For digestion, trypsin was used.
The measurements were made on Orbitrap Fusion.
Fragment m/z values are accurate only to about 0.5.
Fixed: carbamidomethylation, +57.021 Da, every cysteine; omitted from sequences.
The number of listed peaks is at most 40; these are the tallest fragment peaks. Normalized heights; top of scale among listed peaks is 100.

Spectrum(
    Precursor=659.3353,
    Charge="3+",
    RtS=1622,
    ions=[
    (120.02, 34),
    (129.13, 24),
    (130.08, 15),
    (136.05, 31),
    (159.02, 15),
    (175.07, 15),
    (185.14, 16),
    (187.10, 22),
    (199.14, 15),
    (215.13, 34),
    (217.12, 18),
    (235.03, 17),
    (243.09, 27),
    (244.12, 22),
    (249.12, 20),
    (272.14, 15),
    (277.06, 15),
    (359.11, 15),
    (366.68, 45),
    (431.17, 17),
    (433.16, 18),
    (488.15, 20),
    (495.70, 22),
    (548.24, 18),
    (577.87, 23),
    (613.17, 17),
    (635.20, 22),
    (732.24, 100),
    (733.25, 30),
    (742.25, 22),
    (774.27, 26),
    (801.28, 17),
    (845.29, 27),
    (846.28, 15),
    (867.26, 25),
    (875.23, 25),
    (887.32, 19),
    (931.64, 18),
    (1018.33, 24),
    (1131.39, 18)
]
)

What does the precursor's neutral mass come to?
That works out to 1974.984 Da: (m/z − 1.00728) × 3.

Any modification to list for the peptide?
No, there is none to report.

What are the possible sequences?
#1 IEAEFHQYILPFESPR (confidence 99%)

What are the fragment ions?
120.02: imm(F), 136.05: imm(Y), 175.07: y1, 215.13: a2, 243.09: b2, 272.14: y2, 359.11: y3, 366.68: y6 2+, 488.15: y4, 635.20: y5, 732.24: y6, 733.25: y6 M+1, 845.29: y7, 846.28: y7 M+1, 867.26: y14 2+, 1018.33: b8, 1131.39: b9

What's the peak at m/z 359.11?
The m/z 359.11 peak is y3, meaning the last 3 residues (SPR), charge 1+.

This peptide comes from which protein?
3'-5' exonuclease Snipper (Snp, Q95RQ4, Drosophila melanogaster), residues 103 to 118.

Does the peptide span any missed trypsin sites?
Zero.